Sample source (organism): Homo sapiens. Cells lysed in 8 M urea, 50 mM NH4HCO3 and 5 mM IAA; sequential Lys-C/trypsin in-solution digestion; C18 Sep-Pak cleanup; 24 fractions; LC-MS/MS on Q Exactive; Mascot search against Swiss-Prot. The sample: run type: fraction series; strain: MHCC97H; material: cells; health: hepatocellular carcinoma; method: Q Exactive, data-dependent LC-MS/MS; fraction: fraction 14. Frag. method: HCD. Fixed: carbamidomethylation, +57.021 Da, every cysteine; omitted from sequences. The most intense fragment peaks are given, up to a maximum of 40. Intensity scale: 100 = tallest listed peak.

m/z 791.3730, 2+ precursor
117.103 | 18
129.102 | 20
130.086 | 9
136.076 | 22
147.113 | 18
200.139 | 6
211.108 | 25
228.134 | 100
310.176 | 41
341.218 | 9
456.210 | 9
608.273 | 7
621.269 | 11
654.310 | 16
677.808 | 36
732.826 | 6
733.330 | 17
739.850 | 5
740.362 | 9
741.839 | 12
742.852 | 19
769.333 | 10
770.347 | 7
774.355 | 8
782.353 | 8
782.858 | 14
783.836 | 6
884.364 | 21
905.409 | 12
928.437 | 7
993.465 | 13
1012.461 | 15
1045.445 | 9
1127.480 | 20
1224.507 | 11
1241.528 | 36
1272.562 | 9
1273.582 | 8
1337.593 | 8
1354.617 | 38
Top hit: VQINDKDDTNEYK (prob. 0.99)
Modifications: none | Molecular formula: C66H104N18O27 | Calculated monoisotopic mass: 1580.7318 Da | Intensity explained: 81% | Organism: Homo sapiens
Labelled peaks:
117.103 | 18 (?)
129.102 | 20 (y1-18)
130.086 | 9 (y1-17)
136.076 | 22 (immonium Y)
147.113 | 18 (y1)
200.139 | 6 (a2)
211.108 | 25 (b2-17)
228.134 | 100 (b2)
310.176 | 41 (y2)
341.218 | 9 (b3)
456.210 | 9 (b8-17^2)
608.273 | 7 (?)
621.269 | 11 (y10^2)
654.310 | 16 (y5)
677.808 | 36 (y11^2)
732.826 | 6 (y12-18^2)
733.330 | 17 (y12-17^2)
739.850 | 5 (?)
740.362 | 9 (?)
741.839 | 12 (y12^2)
742.852 | 19 (?)
769.333 | 10 (y6)
770.347 | 7 (?)
774.355 | 8 (?)
782.353 | 8 (?)
782.858 | 14 (parent-17^2)
783.836 | 6 (?)
884.364 | 21 (y7)
905.409 | 12 (?)
928.437 | 7 (b8)
993.465 | 13 (?)
1012.461 | 15 (y8)
1045.445 | 9 (?)
1127.480 | 20 (y9)
1224.507 | 11 (y10-17)
1241.528 | 36 (y10)
1272.562 | 9 (b11)
1273.582 | 8 (?)
1337.593 | 8 (y11-17)
1354.617 | 38 (y11)